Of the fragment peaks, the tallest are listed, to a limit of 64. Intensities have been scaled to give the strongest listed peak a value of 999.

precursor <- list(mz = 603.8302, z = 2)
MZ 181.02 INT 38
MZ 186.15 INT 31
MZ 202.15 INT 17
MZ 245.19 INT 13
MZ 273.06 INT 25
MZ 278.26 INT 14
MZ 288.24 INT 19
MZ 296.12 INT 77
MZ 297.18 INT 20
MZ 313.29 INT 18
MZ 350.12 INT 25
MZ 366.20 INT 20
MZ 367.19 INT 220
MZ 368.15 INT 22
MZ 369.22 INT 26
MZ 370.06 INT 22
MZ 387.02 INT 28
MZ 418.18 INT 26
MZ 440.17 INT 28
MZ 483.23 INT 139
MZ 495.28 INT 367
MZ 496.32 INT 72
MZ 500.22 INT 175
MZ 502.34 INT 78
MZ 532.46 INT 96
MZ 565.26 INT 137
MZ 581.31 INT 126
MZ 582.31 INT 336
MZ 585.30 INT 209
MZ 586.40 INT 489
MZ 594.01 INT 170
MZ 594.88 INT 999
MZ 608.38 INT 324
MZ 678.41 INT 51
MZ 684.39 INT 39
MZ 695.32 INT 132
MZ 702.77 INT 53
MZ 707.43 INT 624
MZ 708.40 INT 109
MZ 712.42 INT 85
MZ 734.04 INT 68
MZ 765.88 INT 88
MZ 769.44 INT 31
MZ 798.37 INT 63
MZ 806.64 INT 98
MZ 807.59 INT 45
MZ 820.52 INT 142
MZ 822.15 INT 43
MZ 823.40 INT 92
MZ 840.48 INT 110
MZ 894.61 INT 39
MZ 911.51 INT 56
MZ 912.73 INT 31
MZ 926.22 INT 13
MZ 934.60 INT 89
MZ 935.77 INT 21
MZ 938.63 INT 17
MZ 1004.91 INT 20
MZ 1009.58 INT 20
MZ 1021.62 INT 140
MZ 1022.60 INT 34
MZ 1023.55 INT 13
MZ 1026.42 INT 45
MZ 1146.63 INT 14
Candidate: ANSNLVLQADR[+6.0201] (confident)
Mods: a heavy SILAC label on R11; Calculated monoisotopic mass: 1205.6460 Da; Precursor mass error: -0.1 ppm; Matched intensity: 71%; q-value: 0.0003; From protein: U5 small nuclear ribonucleoprotein 200 kDa helicase (SNRNP200, O75643); Protein's organism: Homo sapiens; Residues whose order the peaks leave open: A1-N2
Fragment assignments:
y1	181.02
b2	186.15
a3	245.19
b3	273.06
y2	296.12
y3-NH3	350.12
y3	367.19
y3 13C	368.15
b4-H2O	369.22
b5-NH3	483.23
y4	495.28
y4 13C	496.32
b5	500.22
y9-H2O++	502.34
b6-H2O	581.31
b6-NH3	582.31
parent-H2O++	594.88
y5	608.38
a7	684.39
b7-NH3	695.32
y6	707.43
y6 13C	708.40
b7	712.42
y7	820.52
b8-NH3	823.40
b8	840.48
b9-NH3	894.61
b9	911.51
y8	934.60
y8 13C	935.77
y9	1021.62
y9 13C	1022.60
b10	1026.42

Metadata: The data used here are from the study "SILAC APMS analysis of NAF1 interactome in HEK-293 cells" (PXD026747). Sample species: Homo sapiens. Conditions of this sample: strain: Flp-In T-REx 293; material: cells; time: 3 h induction. The proteins were cleaved with trypsin. The measurements were made on LTQ Orbitrap Elite. Fragment tolerance: 0.5 m/z.